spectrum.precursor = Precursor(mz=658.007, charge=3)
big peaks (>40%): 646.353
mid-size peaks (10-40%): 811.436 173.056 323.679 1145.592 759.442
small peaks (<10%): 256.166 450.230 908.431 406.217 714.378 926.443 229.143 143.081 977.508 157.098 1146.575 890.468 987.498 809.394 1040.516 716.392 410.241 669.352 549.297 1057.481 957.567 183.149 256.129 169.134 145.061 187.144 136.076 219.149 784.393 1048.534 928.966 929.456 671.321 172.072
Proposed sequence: (+43.01)-LGPVC(+57.02)VSAPASMLPVTSSR 99%
PTMs: carbamylation on the N-terminus and carbamidomethylation on C5 | Protein: PR domain zinc finger protein 2 (PRDM2, Q13029) | Protein positions: 714-732 | Taxon: Homo sapiens | Precursor neutral mass: 1970.999 Da | Order taken from the database: G2-V4, C5-V6, S7-A8, T16-R19
Assignments: y6 646.353, y6++ 323.679, y11 1145.592, y7 759.442, y4 450.230, y9 977.508, b1 157.098, y8 890.468, b8-H2O 809.394, b4 410.241, b6 669.352, y5 549.297, internal SAP 256.129, y10 1048.534

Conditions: Organism(s): Homo sapiens. Recorded for this sample: strain: U2OS; treatment: hydroxyurea; time: 24 h; extract: His10-SUMO-2 conjugate purification (denaturing). For digestion, trypsin was used. Precursor fragmentation: HCD.